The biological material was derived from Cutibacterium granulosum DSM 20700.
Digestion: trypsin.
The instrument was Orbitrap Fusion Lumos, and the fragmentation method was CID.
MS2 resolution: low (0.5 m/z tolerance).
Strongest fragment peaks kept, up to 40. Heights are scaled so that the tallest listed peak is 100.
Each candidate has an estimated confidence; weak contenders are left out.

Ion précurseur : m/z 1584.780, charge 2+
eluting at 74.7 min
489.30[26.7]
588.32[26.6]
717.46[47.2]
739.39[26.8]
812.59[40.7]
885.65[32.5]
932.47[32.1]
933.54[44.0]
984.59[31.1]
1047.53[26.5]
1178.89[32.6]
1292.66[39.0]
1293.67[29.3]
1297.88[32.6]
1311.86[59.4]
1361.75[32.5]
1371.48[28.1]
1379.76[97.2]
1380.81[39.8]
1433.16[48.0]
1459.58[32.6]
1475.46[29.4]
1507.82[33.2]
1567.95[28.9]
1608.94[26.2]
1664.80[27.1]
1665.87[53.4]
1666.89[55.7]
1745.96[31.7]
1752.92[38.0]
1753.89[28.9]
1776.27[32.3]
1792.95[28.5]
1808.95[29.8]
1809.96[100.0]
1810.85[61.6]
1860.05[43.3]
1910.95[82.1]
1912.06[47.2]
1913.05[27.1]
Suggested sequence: LDAEFPLVVFQTGSGTQSNMNTNEVISNR
How sure: 0.90
Modified residues: none
Chemical formula: C135H214N38O48S
Theoretical neutral mass: 3167.5193 Da
Matched intensity: 18%
Bonds covered: 8 of 28
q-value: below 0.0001
Source protein: Fumarate hydratase class II (fumC, U1FE75)
Location: 87-115
Species: Cutibacterium granulosum
Observed mass: 3167.545 Da
Residues whose order the peaks leave open: L1-V8, F10-T12, G13-S14, G15-N21, T22-N23, I26-R29
Matched peaks:
489.30[26.7] [y4]
588.32[26.6] [y5]
717.46[47.2] [y6]
739.39[26.8] [?]
812.59[40.7] [?]
885.65[32.5] [b8]
932.47[32.1] [y8]
933.54[44.0] [?]
984.59[31.1] [b9]
1047.53[26.5] [?]
1178.89[32.6] [?]
1292.66[39.0] [?]
1293.67[29.3] [?]
1297.88[32.6] [?]
1311.86[59.4] [?]
1361.75[32.5] [?]
1371.48[28.1] [?]
1379.76[97.2] [?]
1380.81[39.8] [?]
1433.16[48.0] [?]
1459.58[32.6] [?]
1475.46[29.4] [?]
1507.82[33.2] [?]
1567.95[28.9] [?]
1608.94[26.2] [?]
1664.80[27.1] [y15]
1665.87[53.4] [?]
1666.89[55.7] [?]
1745.96[31.7] [?]
1752.92[38.0] [?]
1753.89[28.9] [?]
1776.27[32.3] [?]
1792.95[28.5] [?]
1808.95[29.8] [y17]
1809.96[100.0] [?]
1810.85[61.6] [?]
1860.05[43.3] [b18-H2O]
1910.95[82.1] [?]
1912.06[47.2] [?]
1913.05[27.1] [?]